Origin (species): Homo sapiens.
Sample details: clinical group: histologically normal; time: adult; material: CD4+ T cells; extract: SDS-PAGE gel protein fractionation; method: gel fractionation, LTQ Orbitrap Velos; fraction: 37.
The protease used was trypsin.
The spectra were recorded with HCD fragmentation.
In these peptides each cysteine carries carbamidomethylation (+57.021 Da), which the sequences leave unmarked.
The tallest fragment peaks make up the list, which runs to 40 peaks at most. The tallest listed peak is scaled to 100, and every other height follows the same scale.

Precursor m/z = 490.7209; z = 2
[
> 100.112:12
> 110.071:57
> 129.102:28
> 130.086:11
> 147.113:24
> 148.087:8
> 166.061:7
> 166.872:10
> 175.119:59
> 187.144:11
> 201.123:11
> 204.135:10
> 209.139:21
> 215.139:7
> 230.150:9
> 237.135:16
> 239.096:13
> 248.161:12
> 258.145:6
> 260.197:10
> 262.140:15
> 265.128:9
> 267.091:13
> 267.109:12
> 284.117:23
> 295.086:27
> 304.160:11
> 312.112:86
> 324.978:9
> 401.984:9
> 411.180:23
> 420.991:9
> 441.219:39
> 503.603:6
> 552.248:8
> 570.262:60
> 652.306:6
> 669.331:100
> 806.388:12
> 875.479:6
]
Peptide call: [Carbamyl]-MHVEHER
ID confidence: 99%
Modified residues: carbamylation on the N-terminus
Explained intensity: 65%
Bond coverage: 6 of 6
Neutral mass: 979.427 Da
Order not fixed by the main ion series: none
Fragment ions: y1 +R at 175.119, y2 +E at 304.160, y3 +H at 441.219, y4 +E at 570.262, y5 +V at 669.331, y6 +H at 806.388, b2 +[Carbamyl]-MH at 312.112, b3 +V at 411.180, y4-H2O at 552.248, y5-NH3 at 652.306, a2 at 284.117, internal HV-CO at 209.139, internal HV at 237.135, internal EH at 267.109, immonium H at 110.071